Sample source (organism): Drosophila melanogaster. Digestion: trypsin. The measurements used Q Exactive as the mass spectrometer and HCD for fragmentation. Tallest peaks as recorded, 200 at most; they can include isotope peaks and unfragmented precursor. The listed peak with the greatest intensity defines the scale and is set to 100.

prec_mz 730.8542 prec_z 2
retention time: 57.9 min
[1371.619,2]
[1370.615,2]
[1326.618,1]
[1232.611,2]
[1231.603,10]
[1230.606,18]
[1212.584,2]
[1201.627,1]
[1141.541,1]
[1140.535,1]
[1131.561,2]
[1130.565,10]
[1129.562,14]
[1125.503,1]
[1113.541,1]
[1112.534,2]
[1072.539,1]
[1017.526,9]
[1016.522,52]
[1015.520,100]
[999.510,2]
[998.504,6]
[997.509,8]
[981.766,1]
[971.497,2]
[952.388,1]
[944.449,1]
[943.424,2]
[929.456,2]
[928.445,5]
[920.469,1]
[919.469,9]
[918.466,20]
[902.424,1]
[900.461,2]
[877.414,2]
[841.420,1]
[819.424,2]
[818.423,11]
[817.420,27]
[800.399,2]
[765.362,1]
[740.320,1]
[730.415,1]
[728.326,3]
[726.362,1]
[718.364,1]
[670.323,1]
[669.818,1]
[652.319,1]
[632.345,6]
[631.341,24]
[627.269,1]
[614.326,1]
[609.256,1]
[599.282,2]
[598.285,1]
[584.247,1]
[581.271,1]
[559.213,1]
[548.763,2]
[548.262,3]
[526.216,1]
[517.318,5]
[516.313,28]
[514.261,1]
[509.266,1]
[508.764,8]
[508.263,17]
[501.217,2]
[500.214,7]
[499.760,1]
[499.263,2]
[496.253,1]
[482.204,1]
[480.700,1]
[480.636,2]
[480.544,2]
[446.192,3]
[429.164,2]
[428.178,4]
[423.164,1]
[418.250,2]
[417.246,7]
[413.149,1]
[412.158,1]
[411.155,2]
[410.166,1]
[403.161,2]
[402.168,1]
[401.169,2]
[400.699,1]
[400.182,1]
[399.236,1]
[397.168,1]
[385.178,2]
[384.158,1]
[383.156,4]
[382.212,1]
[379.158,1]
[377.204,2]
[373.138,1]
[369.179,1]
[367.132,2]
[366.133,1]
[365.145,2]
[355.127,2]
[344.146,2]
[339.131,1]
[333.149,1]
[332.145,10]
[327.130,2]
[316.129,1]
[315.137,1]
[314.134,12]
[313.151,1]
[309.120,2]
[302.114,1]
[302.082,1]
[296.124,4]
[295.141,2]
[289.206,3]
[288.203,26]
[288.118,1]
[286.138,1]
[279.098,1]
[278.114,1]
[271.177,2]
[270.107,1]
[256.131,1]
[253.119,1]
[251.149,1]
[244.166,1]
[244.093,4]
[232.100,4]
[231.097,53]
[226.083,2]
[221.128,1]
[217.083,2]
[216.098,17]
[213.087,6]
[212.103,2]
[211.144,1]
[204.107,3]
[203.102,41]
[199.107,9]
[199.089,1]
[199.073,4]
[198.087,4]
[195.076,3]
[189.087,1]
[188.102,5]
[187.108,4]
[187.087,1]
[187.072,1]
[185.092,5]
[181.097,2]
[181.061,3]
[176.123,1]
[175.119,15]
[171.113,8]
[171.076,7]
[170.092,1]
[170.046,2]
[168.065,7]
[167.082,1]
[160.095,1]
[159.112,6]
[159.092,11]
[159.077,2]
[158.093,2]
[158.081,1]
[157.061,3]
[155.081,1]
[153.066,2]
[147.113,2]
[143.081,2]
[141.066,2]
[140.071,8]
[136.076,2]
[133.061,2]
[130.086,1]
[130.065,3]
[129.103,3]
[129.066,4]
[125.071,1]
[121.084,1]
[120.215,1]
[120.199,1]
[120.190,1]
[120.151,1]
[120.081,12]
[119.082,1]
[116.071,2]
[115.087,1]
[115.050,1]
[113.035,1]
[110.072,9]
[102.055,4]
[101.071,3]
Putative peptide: TETNPTWDVEIR, 99%
Chemical formula: C63H97N17O23
Theoretical neutral mass: 1459.6943 Da
Precursor error: -0.3 ppm
Share of listed intensity explained: 74%
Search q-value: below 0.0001
Protein match: Caper, isoform A (Caper, Q9VM49)
Residues: 496-507
Organism: Drosophila melanogaster
Neutral mass: 1459.694 Da
Order taken from the database: T1-E2
Identified fragments: 102.055 -> imm E; 158.093 -> y1-NH3; 159.092 -> imm W; 160.095 -> imm W iso1; 171.113 -> int(PT-CO); 175.119 -> y1; 176.123 -> y1 iso1; 181.097 -> int(PT-H2O); 188.102 -> int(TN-CO); 198.087 -> int(TN-H2O); 199.089 -> int(TN-H2O) iso1; 199.107 -> int(PT); 203.102 -> a2; 204.107 -> a2 iso1; 212.103 -> int(NP); 213.087 -> b2-H2O; 216.098 -> int(TN); 231.097 -> b2; 232.100 -> b2 iso1; 271.177 -> y2-NH3; 288.203 -> y2; 289.206 -> y2 iso1; 295.141 -> int(TNP-H2O); 302.114 -> int(WD); 313.151 -> int(TNP); 314.134 -> b3-H2O; 315.137 -> b3-H2O iso1; 332.145 -> b3; 333.149 -> b3 iso1; 344.146 -> int(DVE); 399.236 -> y3-H2O; 400.699 -> y6-NH3++; 403.161 -> int(TWD); 417.246 -> y3; 418.250 -> y3 iso1; 428.178 -> b4-H2O; 429.164 -> b4-NH3; 446.192 -> b4; 499.263 -> y8-H2O++; 499.760 -> y8-H2O++ iso1; 500.214 -> int(PTWD); 501.217 -> int(PTWD) iso1; 508.263 -> y8++; 508.764 -> y8++ iso1; 509.266 -> y8++ iso2; 516.313 -> y4; 517.318 -> y4 iso1; 526.216 -> b5-NH3; 599.282 -> int(PTWDV); 631.341 -> y5; 632.345 -> y5 iso1; 728.326 -> int(PTWDVE); 800.399 -> y6-NH3; 817.420 -> y6; 818.423 -> y6 iso1; 819.424 -> y6 iso2; 900.461 -> y7-H2O; 918.466 -> y7; 919.469 -> y7 iso1; 920.469 -> y7 iso2; 997.509 -> y8-H2O; 998.504 -> y8-H2O iso1; 999.510 -> y8-H2O iso2; 1015.520 -> y8; 1016.522 -> y8 iso1; 1017.526 -> y8 iso2; 1112.534 -> y9-NH3; 1113.541 -> y9-NH3 iso1; 1129.562 -> y9; 1130.565 -> y9 iso1; 1131.561 -> y9 iso2; 1230.606 -> y10; 1231.603 -> y10 iso1; 1232.611 -> y10 iso2